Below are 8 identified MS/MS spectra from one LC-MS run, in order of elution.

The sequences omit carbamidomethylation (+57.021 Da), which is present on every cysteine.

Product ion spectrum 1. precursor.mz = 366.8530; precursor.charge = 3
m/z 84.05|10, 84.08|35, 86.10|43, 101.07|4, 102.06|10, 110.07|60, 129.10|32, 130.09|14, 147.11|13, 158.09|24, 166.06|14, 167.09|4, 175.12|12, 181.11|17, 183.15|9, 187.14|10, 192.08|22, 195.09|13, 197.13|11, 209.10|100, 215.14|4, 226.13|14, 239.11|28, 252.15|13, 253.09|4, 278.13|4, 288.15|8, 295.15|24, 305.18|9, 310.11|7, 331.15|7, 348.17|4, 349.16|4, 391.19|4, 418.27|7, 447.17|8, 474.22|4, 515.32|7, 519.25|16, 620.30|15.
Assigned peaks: 147.11 y(1), 305.18 y(3), 418.27 y(4), 515.32 y(5), 195.09 b(2), 310.11 b(3), 447.17 b(4), 129.10 y(1)-H2O, 130.09 y(1)-NH3, 167.09 a(2), 84.08 imm. K-NH3, 86.10 imm. L/I, 110.07 imm. H
Suggested sequence: GHDHHPLGTK [99%]

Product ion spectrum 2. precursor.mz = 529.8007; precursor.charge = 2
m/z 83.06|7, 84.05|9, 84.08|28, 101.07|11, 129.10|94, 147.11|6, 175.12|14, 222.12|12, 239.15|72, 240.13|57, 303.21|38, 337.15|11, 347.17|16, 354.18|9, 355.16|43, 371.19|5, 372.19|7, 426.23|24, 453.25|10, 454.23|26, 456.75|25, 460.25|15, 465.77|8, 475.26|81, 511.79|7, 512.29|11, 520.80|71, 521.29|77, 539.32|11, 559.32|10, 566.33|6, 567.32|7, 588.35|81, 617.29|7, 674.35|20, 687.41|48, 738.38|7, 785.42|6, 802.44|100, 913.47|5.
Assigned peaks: 147.11 y(1), 303.21 y(2), 475.26 y(4), 588.35 y(5), 687.41 y(6), 802.44 y(7), 465.77 y(8)²⁺, 372.19 b(3), 456.75 b(8)²⁺, 129.10 y(1)-H2O, 785.42 y(7)-NH3, 239.15 b(2)-H2O, 240.13 b(2)-NH3, 354.18 b(3)-H2O, 355.16 b(3)-NH3, 453.25 b(4)-H2O, 454.23 b(4)-NH3, 566.33 b(5)-H2O, 567.32 b(5)-NH3, 738.38 b(7)-H2O, 101.07 a(1), 520.80 p-H2O²⁺, 521.29 p-NH3²⁺, 84.05 imm. Q-NH3, 84.08 imm. K-NH3
Suggested sequence: QKDVLGDRK [99%]

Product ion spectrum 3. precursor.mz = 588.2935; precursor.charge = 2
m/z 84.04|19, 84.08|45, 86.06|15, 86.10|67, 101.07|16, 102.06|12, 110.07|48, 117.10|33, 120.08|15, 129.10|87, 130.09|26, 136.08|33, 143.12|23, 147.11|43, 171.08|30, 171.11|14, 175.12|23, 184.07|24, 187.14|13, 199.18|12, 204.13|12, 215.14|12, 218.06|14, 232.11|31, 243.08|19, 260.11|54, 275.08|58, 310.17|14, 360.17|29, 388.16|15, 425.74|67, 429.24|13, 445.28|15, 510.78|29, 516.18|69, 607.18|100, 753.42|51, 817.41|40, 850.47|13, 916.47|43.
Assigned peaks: 147.11 y(1), 445.28 y(4), 817.41 y(7), 916.47 y(8), 260.11 b(2), 129.10 y(1)-H2O, 130.09 y(1)-NH3, 232.11 a(2), 84.04 imm. E-H2O, 84.08 imm. K-NH3, 86.10 imm. L/I, 101.07 imm. Q, 102.06 imm. E
Suggested sequence: VCVNEEGIQK [90%]

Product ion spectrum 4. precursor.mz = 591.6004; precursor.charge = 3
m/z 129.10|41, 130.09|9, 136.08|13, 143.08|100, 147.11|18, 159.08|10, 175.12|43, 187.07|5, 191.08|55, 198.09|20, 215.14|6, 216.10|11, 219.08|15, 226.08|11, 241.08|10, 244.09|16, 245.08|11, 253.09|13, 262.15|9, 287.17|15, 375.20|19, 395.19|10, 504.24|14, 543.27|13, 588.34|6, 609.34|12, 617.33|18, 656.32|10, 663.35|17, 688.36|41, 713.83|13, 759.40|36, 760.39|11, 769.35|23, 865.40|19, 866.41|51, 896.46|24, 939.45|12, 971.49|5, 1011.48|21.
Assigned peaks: 175.12 y(1), 375.20 y(3), 504.24 y(4), 617.33 y(5), 688.36 y(6), 759.40 y(7), 896.46 y(8), 1011.48 y(9), 656.32 y(12)²⁺, 713.83 y(13)²⁺, 219.08 b(2), 769.35 y(14)-NH3²⁺, 191.08 a(2), 143.08 internal AA, 159.08 internal DA-CO, 187.07 internal DA, 216.10 internal QD-CO, 244.09 internal QD, 253.09 internal DH
Suggested sequence: SMQDATQDHAALEAER [99%]

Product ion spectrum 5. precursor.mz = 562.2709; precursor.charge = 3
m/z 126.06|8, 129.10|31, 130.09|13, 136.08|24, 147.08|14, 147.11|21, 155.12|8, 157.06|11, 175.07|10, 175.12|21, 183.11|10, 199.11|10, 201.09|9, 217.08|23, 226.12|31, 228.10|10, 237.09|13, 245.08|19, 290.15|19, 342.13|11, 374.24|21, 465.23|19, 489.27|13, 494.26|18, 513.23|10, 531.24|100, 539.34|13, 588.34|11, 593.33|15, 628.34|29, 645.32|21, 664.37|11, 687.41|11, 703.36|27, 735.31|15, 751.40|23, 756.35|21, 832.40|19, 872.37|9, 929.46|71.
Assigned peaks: 147.11 y(1), 374.24 y(4), 489.27 y(5), 588.34 y(6), 703.36 y(7), 832.40 y(8), 929.46 y(9), 465.23 y(9)²⁺, 531.24 b(5), 756.35 b(7), 129.10 y(1)-H2O, 130.09 y(1)-NH3, 513.23 b(5)-H2O, 201.09 internal EA, 217.08 internal ED-CO, 226.12 internal PQ, 245.08 internal ED, 342.13 internal PED
Suggested sequence: KEASDPQPEDVDGGLK [99%]

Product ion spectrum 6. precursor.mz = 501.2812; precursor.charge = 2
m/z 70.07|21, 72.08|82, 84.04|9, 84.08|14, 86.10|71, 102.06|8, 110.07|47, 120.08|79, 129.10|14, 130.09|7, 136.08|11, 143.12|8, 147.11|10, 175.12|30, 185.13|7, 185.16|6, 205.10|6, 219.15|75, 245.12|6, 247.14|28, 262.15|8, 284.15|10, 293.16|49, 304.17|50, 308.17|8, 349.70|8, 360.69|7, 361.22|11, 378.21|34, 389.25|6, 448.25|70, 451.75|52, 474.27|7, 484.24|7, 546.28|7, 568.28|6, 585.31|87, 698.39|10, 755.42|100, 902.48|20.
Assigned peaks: 175.12 y(1), 262.15 y(2), 361.22 y(3), 448.25 y(4), 585.31 y(5), 293.16 y(5)²⁺, 698.39 y(6), 349.70 y(6)²⁺, 755.42 y(7), 378.21 y(7)²⁺, 902.48 y(8), 451.75 y(8)²⁺, 247.14 b(2), 304.17 b(3), 245.12 y(2)-NH3, 568.28 y(5)-NH3, 284.15 y(5)-H2O²⁺, 219.15 a(2), 205.10 internal FG, 308.17 internal GLH, 72.08 imm. V, 86.10 imm. L/I, 110.07 imm. H, 120.08 imm. F
Suggested sequence: VFGLHSVSR [99%]

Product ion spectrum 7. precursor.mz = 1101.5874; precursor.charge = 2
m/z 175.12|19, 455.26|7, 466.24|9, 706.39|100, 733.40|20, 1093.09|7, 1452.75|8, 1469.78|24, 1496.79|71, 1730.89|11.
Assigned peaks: 175.12 y(1), 706.39 y(6), 1469.78 y(14), 466.24 b(4), 733.40 b(7), 1496.79 b(15), 1730.89 b(17), 455.26 y(4)-NH3, 1452.75 y(14)-NH3
Suggested sequence: (-17.03)-QTPRPAVPGPVGQLDFSPVTR [90%]

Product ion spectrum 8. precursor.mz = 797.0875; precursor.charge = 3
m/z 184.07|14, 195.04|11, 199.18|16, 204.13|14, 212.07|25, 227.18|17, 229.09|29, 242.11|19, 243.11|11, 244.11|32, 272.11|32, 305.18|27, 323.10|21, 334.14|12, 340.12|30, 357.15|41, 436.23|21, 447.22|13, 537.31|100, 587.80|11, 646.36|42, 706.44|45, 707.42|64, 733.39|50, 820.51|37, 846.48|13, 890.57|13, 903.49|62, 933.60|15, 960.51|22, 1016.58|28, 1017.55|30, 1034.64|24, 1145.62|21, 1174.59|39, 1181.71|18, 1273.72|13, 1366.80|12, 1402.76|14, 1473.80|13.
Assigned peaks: 204.13 y(2), 305.18 y(3), 436.23 y(4), 646.36 y(6), 733.39 y(7), 846.48 y(8), 903.49 y(9), 1016.58 y(10), 1145.62 y(11), 1273.72 y(12), 1402.76 y(13), 1473.80 y(14), 960.51 y(18)²⁺, 229.09 b(2), 357.15 b(3), 212.07 b(2)-NH3, 340.12 b(3)-NH3, 243.11 internal NQ, 334.14 internal AFD, 447.22 internal LAFD
Suggested sequence: NNQLAFDIAEKELGISPIMTGK [99%]

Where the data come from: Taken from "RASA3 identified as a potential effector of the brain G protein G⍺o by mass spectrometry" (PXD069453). This sample is of Mus musculus origin. Conditions of this sample: material: whole brain lysate immunoprecipitate; treatment: anti-Gαo IP, GDP; dose: 100 µM nucleotide; extract: gel plug in-gel tryptic digest. The peptides result from digestion with trypsin. The peptides were measured on Q Exactive Plus.